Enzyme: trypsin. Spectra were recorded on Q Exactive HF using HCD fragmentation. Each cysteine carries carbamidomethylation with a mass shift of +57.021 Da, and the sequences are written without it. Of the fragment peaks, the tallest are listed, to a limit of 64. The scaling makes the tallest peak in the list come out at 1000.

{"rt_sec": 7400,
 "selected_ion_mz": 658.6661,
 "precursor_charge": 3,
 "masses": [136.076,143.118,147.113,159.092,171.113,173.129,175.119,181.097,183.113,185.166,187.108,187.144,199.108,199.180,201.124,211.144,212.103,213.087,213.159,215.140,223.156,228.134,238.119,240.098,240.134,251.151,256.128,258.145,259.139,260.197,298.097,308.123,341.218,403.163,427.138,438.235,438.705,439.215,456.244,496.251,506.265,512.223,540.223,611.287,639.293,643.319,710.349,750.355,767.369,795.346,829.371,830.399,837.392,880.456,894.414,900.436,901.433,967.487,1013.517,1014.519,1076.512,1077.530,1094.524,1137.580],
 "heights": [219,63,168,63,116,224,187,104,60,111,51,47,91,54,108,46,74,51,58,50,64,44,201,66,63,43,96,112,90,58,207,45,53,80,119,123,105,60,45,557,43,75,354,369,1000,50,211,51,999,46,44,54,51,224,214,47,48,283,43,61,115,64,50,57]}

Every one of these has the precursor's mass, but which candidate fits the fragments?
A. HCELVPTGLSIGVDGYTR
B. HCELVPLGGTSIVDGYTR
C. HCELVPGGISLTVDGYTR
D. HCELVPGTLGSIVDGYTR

A, peptide HCELVPTGLSIGVDGYTR. Matches among the b and y ions: 15 for A, 10 for B, 10 for C and 11 for D.

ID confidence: 0.99
Matched peaks: 136.076 -> imm Y | 143.118 -> internal GL-CO | 171.113 -> internal GL | 173.129 -> internal LS-CO | 175.119 -> y1 | 181.097 -> internal PT-H2O | 183.113 -> internal LS-H2O | 185.166 -> internal LV-CO | 199.108 -> internal PT | 201.124 -> internal LS | 213.159 -> internal LV | 238.119 -> internal PTG-H2O | 240.134 -> internal GLS-H2O | 256.128 -> internal PTG | 258.145 -> internal GLS | 259.139 -> y2-NH3 | 298.097 -> b2 | 403.163 -> internal CEL | 427.138 -> b3 | 438.705 -> b8-H2O^2 | 456.244 -> internal PTGLS | 496.251 -> y4 | 540.223 -> b4 | 639.293 -> b5 | 710.349 -> y6 | 767.369 -> y7 | 837.392 -> b7 | 880.456 -> y8 | 894.414 -> b8 | 900.436 -> b17^2 | 967.487 -> y9 | 1076.512 -> b10-H2O | 1094.524 -> b10 | 1137.580 -> y11